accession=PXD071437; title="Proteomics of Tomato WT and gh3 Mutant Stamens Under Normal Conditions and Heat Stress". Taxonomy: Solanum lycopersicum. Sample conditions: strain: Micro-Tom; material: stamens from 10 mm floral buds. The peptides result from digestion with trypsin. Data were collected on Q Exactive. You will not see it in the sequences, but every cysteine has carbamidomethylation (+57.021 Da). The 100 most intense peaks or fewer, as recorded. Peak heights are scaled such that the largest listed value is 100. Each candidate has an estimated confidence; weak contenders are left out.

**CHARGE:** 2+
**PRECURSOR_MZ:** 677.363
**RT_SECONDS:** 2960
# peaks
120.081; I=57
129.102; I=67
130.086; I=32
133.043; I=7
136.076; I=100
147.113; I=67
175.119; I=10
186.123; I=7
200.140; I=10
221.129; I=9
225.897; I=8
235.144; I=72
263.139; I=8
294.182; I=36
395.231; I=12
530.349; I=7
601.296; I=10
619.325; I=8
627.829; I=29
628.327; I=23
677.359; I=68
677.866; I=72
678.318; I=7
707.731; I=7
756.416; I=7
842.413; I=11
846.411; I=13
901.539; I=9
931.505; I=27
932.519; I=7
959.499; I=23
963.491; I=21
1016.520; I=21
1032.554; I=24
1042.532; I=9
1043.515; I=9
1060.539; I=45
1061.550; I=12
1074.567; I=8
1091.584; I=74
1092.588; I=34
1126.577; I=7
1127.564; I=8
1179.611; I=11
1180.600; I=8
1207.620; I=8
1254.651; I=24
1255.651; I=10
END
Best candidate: VYGSDRPAITFK
Certainty: 99%
Chemical formula: C62H96N16O18; Theoretical neutral mass: 1352.7089 Da; Explained intensity: 85%; Bonds covered: 6 of 11; Protein match: Uncharacterized protein (A0A3Q7EQ62); Protein's organism: Solanum lycopersicum
Fragment assignments: 120.081 immonium F, 129.102 y1-H2O, 130.086 y1-NH3, 136.076 immonium Y, 147.113 y1, 235.144 a2, 263.139 b2, 294.182 y2, 395.231 y3, 619.325 y11-NH3++, 627.829 y11++, 628.327 y11++ iso1, 677.359 precursor++, 677.866 precursor++ iso1, 846.411 b8, 931.505 a9, 959.499 b9, 1032.554 a10, 1042.532 b10-H2O, 1043.515 b10-NH3, 1060.539 b10, 1061.550 b10 iso1, 1074.567 y10-NH3, 1091.584 y10, 1092.588 y10 iso1, 1179.611 a11, 1207.620 b11, 1254.651 y11, 1255.651 y11 iso1